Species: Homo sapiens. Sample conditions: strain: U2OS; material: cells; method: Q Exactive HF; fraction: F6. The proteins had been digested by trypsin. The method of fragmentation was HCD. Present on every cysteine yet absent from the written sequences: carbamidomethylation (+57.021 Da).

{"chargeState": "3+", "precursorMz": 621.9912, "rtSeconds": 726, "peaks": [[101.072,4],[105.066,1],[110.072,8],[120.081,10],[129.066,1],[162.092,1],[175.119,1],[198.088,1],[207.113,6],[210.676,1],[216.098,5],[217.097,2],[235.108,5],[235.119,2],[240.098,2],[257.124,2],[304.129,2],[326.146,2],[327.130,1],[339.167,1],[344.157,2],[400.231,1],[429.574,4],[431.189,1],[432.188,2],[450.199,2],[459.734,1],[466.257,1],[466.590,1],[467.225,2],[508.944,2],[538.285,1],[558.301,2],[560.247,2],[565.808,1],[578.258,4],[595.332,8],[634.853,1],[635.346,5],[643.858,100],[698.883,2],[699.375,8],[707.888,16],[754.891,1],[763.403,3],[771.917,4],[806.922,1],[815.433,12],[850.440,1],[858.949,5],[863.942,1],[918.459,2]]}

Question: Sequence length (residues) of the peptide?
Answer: 16 amino acid residues.

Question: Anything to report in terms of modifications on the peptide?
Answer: Modifications to report: none.

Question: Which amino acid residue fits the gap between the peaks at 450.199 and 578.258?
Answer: That is a gap of 128.059, so it matches glutamine (Q) (residue mass 128.059).

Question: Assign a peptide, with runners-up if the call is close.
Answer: FSSQQPPAQLSHRPQR
Confidence: high

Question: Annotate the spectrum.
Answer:
101.072: Imm-Q
110.072: Imm-H
120.081: Imm-F
175.119: y1
198.088: int(SQ-18)
207.113: a2
216.098: int(SQ)
217.097: b2-18
235.108: b2
257.124: int(QQ)
304.129: b3-18
326.146: int(SQQ-18)
344.157: int(SQQ)
400.231: y3
431.189: int(SSQQ)
432.188: b4-18
450.199: b4
560.247: b5-18
578.258: b5
595.332: y10(2+)
634.853: y11-18(2+)
635.346: y11-17(2+)
643.858: y11(2+)
698.883: y12-18(2+)
699.375: y12-17(2+)
707.888: y12(2+)
763.403: y6-17
771.917: y13(2+)
806.922: y14-17(2+)
815.433: y14(2+)
850.440: y15-17(2+)
858.949: y15(2+)